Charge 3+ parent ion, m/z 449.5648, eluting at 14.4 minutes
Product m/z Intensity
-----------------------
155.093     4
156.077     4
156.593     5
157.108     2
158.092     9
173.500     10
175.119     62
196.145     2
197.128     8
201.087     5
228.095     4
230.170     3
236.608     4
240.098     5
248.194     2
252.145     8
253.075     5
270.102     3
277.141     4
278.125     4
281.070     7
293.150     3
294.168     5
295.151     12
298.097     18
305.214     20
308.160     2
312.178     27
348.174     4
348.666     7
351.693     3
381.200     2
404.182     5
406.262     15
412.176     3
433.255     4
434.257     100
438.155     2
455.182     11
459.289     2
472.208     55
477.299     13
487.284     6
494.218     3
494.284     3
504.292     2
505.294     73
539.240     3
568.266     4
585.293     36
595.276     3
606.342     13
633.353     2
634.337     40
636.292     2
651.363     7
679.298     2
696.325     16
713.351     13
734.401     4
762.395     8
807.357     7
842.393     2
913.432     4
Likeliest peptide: (+304.21)-EAEQLC(+57.02)HR
Match confidence: 99%
Chemical formula: C49[13C]7H92N16[15N]2O18S | Theoretical neutral mass: 1345.6733 Da | Precursor mass error: -0.6 ppm | Share of listed intensity explained: 83% | Cleavages seen: 7 of 7 | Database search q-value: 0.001 | From protein: DEP domain containing MTOR-interacting protein (Deptor, F1M8Y4) | Measured neutral mass: 1345.673 Da | Order not fixed by the main ion series: none
Fragment matches:
y2++: 156.593
y1-H2O+: 157.108
y1-NH3+: 158.092
y1+: 175.119
internal-AE: 201.087
y3-NH3++: 228.095
y3++: 236.608
internal-C(+57.02)H-CO: 270.102
y4++: 293.150
y2-H2O+: 294.168
y2-NH3+: 295.151
internal-C(+57.02)H: 298.097
cleaved tag: 305.214
y2+: 312.178
y5-NH3++: 348.666
a1+: 406.262
b1+: 434.257
y3-NH3+: 455.182
y3+: 472.208
a2+: 477.299
b2-H2O+: 487.284
b2+: 505.294
internal-QLC(+57.02)H: 539.240
y4-NH3+: 568.266
y4+: 585.293
a3+: 606.342
b3+: 634.337
y5-NH3+: 696.325
y5+: 713.351
a4+: 734.401
b4+: 762.395
y6+: 842.393
y7+: 913.432

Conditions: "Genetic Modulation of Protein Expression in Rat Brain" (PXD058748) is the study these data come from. Species of origin: Rattus norvegicus. The sample: material: whole brain. Proteins were proteolysed with trypsin. Acquisition: HCD on Orbitrap Fusion.